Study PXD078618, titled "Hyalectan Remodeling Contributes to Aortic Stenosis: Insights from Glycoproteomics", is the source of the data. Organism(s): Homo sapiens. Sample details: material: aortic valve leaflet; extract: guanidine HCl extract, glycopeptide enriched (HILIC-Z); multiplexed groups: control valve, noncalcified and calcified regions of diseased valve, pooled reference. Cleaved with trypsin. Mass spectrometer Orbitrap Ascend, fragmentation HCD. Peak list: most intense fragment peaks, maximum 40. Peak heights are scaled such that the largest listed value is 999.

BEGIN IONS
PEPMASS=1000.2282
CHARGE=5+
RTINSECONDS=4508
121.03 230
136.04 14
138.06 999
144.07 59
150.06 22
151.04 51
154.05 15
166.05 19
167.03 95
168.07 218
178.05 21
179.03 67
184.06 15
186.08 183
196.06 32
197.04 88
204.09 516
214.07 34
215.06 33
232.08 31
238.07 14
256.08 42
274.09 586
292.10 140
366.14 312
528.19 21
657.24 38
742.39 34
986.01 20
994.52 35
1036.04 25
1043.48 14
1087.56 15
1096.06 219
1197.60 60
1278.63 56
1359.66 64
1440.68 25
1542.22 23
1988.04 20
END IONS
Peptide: unassigned
Measured neutral mass: 4996.105 Da